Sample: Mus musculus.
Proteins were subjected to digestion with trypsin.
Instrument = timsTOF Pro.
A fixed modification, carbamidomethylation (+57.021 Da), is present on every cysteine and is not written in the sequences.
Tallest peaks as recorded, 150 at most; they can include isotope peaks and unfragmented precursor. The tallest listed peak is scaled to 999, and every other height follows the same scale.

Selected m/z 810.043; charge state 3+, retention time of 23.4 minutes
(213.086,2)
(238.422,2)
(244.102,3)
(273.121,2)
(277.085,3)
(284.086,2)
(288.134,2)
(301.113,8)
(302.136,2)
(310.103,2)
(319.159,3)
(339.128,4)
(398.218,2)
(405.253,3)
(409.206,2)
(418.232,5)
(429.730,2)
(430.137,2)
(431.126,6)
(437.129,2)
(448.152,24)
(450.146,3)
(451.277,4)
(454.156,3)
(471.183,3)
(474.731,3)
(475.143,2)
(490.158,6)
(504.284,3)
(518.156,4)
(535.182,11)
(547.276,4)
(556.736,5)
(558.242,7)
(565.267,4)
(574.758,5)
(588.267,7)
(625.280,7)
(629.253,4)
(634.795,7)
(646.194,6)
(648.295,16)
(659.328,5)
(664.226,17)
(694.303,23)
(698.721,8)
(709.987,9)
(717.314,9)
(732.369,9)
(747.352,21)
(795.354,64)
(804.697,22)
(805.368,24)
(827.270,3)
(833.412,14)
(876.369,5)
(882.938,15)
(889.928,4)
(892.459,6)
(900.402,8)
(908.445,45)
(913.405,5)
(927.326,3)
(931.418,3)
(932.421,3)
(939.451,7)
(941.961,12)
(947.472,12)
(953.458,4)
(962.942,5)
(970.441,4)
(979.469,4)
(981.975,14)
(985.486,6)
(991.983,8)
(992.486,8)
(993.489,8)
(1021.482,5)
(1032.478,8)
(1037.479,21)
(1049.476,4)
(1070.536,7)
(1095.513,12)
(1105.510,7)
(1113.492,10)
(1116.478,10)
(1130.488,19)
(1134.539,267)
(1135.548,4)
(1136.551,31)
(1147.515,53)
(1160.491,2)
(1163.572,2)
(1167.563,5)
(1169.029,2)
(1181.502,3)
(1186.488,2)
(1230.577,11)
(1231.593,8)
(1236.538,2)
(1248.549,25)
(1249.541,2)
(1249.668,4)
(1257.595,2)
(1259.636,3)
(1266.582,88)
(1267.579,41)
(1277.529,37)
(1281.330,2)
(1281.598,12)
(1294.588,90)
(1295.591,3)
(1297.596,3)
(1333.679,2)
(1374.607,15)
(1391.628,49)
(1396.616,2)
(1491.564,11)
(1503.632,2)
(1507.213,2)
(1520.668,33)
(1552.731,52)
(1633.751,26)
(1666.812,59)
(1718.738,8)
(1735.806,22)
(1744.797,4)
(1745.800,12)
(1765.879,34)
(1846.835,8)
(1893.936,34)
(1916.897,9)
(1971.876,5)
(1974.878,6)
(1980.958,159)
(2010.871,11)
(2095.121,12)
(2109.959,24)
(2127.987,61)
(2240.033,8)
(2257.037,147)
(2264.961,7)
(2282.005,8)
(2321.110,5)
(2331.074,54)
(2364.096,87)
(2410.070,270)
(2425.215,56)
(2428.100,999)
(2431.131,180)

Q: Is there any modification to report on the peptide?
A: Yes, namely oxidation on M4 and oxidation on M16.

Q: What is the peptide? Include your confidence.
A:
#1 GNEM[Oxidation]SEVLRDFPELTM[Oxidation]EVDGK, high, 99%

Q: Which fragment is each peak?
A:
2428.100	precursor
1134.539	y10
1980.958	y17
2257.037	y19
1294.588	b11
1266.582	a11
795.354	y7
2127.987	y18
1147.515	b10
1552.731	y13
1391.628	b12
908.445	y8
1267.579	a11 13C
1277.529	b11-NH3
1893.936	y16
1520.668	b13
1633.751	b14
2109.959	b18
448.152	b4
694.303	y6
1037.479	y9
1130.488	b10-NH3
664.226	b6
1374.607	b12-NH3
882.938	y15++
833.412	y14++
981.975	y17-H2O++
1281.598	y11
947.472	y16++
2010.871	b17
1230.577	b11-CH4SO
535.182	b5
717.314	internal PELTM[Oxidation]E
2240.033	y19-NH3
1032.478	b9
2282.005	b20
301.113	b3
2264.961	b20-NH3
1070.536	y10-CH4SO
588.267	internal PELTM[Oxidation]
431.126	b4-NH3
876.369	b8
418.232	y4
518.156	b5-NH3
547.276	y5
1135.548	y10 13C
319.159	y3
1295.591	b11 13C
471.183	b5-CH4SO
1503.632	b13-NH3
430.137	b4-H2O
273.121	a3
302.136	y3-NH3
284.086	b3-NH3
1396.616	y12

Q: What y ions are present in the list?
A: y3, y4, y5, y6, y7, y8, y9, y10, y11, y12, y13, y14, y15, y16, y17, y18 and y19.

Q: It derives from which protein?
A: V-type proton ATPase catalytic subunit A (Atp6v1a, P50516), residues 281 to 301.